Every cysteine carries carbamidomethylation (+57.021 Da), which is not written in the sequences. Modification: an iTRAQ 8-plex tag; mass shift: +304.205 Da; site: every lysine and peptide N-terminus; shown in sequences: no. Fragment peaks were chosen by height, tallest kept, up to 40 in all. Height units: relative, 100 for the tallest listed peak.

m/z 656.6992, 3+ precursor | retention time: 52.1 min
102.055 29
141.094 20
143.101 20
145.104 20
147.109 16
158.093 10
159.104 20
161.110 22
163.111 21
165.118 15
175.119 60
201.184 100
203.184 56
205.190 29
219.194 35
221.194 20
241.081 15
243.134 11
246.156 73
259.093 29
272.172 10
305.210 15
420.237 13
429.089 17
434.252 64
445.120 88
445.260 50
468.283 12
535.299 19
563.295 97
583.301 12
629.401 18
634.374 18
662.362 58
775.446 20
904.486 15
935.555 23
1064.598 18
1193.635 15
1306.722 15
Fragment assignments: 175.12 = y(1) +R, 246.16 = y(2) +A, 935.56 = y(6), 468.28 = y(6)++, 1064.60 = y(7) +E, 1193.64 = y(8) +E, 1306.72 = y(9) +L, 434.25 = b(1) +E, 563.30 = b(2) +E, 662.36 = b(3) +V, 775.45 = b(4) +L, 904.49 = b(5) +E, 158.09 = y(1)-NH3, 535.30 = a(2), 634.37 = a(3), 241.08 = internal EE-H2O, 243.13 = internal LE, 259.09 = internal EE, 102.06 = imm(E), 305.21 = whole tag
Candidate: EEVLEEGAKEAR (99%)
Mods: only the fixed ones | Mass error: -1.4 ppm | Intensity explained: 51% | Bond coverage: 8 of 11 | Measured neutral mass: 1967.076 Da

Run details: Origin (species): Rattus rattus. Experimental condition: material: INS-1E insulinoma cells; strain: INS-1E. Protease for the digest: trypsin. The instrument in this experiment was LTQ Orbitrap Velos; ions were fragmented by HCD.